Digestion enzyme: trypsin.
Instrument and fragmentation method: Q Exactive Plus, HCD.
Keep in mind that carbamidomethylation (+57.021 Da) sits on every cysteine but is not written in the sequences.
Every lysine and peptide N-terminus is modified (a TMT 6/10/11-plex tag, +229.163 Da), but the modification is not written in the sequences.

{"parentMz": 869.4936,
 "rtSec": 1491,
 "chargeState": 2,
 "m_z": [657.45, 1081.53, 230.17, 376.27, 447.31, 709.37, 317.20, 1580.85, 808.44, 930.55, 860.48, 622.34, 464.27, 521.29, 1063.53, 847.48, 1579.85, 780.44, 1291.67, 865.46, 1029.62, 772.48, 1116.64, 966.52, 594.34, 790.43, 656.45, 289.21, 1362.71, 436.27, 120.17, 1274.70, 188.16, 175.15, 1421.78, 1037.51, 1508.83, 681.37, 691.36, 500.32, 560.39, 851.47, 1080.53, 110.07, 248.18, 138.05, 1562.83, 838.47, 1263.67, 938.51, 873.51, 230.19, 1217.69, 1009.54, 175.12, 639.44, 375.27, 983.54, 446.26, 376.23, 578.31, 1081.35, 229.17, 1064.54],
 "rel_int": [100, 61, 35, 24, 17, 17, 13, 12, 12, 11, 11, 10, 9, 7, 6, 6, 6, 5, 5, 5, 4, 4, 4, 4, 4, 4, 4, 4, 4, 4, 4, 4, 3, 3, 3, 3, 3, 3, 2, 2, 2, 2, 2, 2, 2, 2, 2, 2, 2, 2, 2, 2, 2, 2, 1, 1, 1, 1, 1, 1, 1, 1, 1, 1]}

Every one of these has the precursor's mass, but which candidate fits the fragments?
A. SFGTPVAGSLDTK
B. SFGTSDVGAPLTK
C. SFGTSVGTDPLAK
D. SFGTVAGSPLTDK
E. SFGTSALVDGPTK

Best fit: C

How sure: firm
Peak identities: 657.45 = y4; 1081.53 = b9; 230.17 = whole tag; 376.27 = y1; 447.31 = y2; 709.37 = b5; 317.20 = b1; 808.44 = b6; 930.55 = y7; 860.48 = prec-H2O^2+; 622.34 = b4; 464.27 = b2; 521.29 = b3; 1063.53 = b9-H2O; 780.44 = a6; 1291.67 = b11; 865.46 = b7; 1029.62 = y8; 772.48 = y5; 1116.64 = y9; 966.52 = b8; 594.34 = a4; 790.43 = b6-H2O; 289.21 = a1; 1362.71 = b12; 436.27 = a2; 1274.70 = y11; 1421.78 = y12; 681.37 = a5; 691.36 = b5-H2O; 560.39 = y3; 1263.67 = a11; 938.51 = a8; 873.51 = y6; 1217.69 = y10; 639.44 = y4-H2O; 446.26 = b2-H2O